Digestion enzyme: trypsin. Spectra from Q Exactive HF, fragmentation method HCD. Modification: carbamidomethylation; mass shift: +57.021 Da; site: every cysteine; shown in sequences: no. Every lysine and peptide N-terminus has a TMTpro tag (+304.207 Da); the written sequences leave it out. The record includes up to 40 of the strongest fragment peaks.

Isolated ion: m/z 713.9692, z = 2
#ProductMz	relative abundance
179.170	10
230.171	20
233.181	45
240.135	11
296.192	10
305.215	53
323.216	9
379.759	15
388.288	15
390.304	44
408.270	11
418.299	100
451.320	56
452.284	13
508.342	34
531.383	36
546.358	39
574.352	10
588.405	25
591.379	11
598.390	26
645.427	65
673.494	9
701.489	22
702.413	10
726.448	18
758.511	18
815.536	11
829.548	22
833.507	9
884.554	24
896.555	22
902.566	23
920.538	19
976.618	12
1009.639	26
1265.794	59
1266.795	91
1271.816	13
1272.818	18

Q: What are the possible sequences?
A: ILGLQFK
How sure: 99%

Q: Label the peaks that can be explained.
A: 418.299 -> b1, 451.320 -> y1, 305.215 -> whole tag, 390.304 -> a1, 531.383 -> b2, 598.390 -> y2, 1009.639 -> y6, 588.405 -> b3, 701.489 -> b4, 896.555 -> y5, 829.548 -> b5, 726.448 -> y3, 976.618 -> b6, 673.494 -> a4